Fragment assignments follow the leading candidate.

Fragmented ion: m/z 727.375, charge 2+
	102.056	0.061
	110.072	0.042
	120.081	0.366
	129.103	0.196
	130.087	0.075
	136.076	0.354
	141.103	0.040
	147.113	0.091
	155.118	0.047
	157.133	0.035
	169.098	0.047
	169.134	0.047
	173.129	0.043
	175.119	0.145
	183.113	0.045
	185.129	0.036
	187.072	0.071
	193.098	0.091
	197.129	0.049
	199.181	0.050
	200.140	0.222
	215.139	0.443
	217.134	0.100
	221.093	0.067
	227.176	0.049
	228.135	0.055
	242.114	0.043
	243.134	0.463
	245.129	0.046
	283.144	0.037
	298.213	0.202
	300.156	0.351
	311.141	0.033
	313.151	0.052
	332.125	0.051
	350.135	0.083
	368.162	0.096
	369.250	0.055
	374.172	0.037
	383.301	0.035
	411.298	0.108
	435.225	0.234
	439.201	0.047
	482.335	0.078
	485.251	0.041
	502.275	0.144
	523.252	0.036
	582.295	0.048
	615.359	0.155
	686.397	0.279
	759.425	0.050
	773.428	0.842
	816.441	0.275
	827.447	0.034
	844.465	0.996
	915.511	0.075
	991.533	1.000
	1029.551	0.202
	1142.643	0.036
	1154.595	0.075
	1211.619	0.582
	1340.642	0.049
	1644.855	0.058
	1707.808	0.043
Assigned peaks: immonium E (102.056), immonium F (120.081), immonium Y (136.076), int(AL-CO) (157.133), y1 (175.119), int(AL) (185.129), int(EG) (187.072), int(GY-CO) (193.098), int(LN-CO) (200.140), a2 (215.139), int(GY) (221.093), int(LN) (228.135), b2 (243.134), int(YF-CO) (283.144), b3 (300.156), int(YF) (311.141), int(EGY-H2O) (332.125), int(EGY) (350.135), int(GYF) (368.162), int(GYFA) (439.201), y4-NH3 (485.251), y4 (502.275), y5 (615.359), y6 (686.397), y7 (773.428), y8 (844.465), y9 (991.533), y10 (1154.595), y11 (1211.619)
Rank 1: LEGYFASALNNVR, secure
Elemental formula: C65H100N18O20
Bonds covered: 9 of 12
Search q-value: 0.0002
Source protein: Pru domain-containing protein (Tb09.244.2850, Q38D00)
Location: 137-149
Measured neutral mass: 1452.735 Da

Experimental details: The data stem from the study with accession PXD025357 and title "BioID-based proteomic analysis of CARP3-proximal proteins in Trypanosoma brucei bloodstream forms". Sample species: Trypanosoma brucei. Sample details: material: cells; time: bloodstream form. Digestion of the proteins employed trypsin. Acquisition was done on Q Exactive. Where isotope peaks gave a fragment's charge, it was converted to its singly charged m/z.